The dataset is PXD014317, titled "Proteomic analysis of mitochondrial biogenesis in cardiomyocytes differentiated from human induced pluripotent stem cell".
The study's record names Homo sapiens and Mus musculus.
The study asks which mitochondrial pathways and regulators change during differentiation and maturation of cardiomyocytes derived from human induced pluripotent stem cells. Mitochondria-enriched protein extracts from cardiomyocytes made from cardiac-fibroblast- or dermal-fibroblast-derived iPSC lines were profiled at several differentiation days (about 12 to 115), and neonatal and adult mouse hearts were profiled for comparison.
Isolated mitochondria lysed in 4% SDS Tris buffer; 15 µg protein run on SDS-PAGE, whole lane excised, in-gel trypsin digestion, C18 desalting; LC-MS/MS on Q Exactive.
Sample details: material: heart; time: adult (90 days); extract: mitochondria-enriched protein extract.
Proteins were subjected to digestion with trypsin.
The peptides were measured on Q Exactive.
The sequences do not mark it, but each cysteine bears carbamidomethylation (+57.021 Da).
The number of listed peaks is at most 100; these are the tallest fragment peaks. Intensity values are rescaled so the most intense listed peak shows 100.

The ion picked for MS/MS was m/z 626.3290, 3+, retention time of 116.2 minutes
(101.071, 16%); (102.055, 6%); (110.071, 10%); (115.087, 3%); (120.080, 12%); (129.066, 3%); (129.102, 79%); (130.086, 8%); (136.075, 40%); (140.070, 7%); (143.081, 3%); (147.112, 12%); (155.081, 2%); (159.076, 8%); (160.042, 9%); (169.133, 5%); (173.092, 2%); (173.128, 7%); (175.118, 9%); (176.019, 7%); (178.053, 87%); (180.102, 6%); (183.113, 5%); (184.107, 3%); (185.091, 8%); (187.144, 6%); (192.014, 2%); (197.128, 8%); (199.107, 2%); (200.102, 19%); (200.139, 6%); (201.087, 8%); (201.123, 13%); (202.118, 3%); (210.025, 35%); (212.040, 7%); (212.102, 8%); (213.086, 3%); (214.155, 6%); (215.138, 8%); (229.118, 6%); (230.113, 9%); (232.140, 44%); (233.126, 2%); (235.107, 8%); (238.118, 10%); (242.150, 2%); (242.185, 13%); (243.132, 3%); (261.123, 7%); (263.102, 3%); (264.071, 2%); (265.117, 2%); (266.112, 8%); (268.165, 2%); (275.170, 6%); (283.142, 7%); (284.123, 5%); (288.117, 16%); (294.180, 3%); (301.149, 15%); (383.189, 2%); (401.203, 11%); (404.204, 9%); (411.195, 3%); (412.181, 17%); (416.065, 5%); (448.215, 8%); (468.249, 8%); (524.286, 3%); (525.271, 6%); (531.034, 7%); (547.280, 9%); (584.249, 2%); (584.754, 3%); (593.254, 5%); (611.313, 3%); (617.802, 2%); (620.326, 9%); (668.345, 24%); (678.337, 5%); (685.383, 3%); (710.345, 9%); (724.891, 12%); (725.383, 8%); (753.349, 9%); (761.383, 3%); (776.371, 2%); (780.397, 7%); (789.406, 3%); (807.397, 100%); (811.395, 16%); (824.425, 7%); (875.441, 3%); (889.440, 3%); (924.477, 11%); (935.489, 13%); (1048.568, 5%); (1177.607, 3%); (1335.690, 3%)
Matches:
1. QTAQISAELKPYVTDGR [0.99]
Modifications: none; Chemical formula: C81H133N23O28; Calculated monoisotopic mass: 1875.9690 Da; Mass error: -2.1 ppm; Intensity explained: 57%; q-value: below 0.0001; Species: Mus musculus; Neutral mass: 1875.965 Da; Order not shown by the fragments: Q1-T2, S6-A7, T14-D15
Annotated peaks: 101.071: a1 | 102.055: immonium E | 136.075: immonium Y | 155.081: int. TA-H2O | 159.076: int. SA | 173.092: int. TA | 173.128: int. IS-CO | 175.118: y1 | 183.113: int. IS-H2O | 200.102: int. AQ | 201.087: int. AE | 201.123: int. IS | 202.118: a2 | 212.102: b2-H2O | 213.086: b2-NH3 | 214.155: int. QI-CO | 215.138: int. EL-CO | 230.113: b2 | 232.140: y2 | 233.126: int. PY-CO | 242.150: int. QI | 242.185: int. LK | 243.132: int. EL | 261.123: int. PY | 283.142: b3-H2O | 284.123: b3-NH3 | 288.117: int. SAE | 301.149: b3 | 401.203: int. ISAE | 404.204: y7++ | 411.195: b4-H2O | 412.181: b4-NH3 | 448.215: y4 | 468.249: y8++ | 524.286: b5-H2O | 525.271: b5-NH3 | 547.280: y5 | 611.313: b6-H2O | 620.326: p-H2O+++ | 668.345: y12++ | 710.345: y6 | 724.891: y13++ | 780.397: y14-NH3++ | 807.397: y7 | 811.395: b8-H2O | 824.425: y15++ | 924.477: b9-H2O | 935.489: y8 | 1048.568: y9 | 1177.607: y10 | 1335.690: y12